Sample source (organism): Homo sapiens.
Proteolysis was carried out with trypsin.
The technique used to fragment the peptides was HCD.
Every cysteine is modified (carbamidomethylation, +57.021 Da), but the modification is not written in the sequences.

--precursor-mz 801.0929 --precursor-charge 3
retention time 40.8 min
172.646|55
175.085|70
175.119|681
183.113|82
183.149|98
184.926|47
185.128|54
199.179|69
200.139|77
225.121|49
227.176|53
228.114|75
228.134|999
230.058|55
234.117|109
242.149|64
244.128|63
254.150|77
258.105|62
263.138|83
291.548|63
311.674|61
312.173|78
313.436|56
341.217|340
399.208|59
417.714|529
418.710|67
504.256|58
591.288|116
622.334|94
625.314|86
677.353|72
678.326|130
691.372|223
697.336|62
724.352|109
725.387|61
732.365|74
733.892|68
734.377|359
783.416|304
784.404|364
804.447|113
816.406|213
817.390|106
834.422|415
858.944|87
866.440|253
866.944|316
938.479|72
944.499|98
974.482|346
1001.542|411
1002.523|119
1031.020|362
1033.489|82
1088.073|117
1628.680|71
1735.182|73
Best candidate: [Carbamyl]-ALLLTDQHLYKLDPDRQYR, probability 0.99
Formula: C107H169N31O32
Theoretical neutral mass: 2400.2550 Da
Intensity explained: 53%
Species: Homo sapiens
Observed mass: 2400.257 Da
Identified fragments: {"y1": 175.119, "int. LL-CO": 199.179, "a2": 200.139, "int. LL": 227.176, "b2": 228.134, "y4++": 311.674, "b3": 341.217, "y6++": 417.714, "y4": 622.334, "y10++": 677.353, "y11-NH3++": 725.387, "y11++": 733.892, "y6-H2O": 816.406, "y6-NH3": 817.390, "y6": 834.422, "y13++": 866.440, "y13++ isotope": 866.944, "y15++": 974.482, "y16++": 1031.020}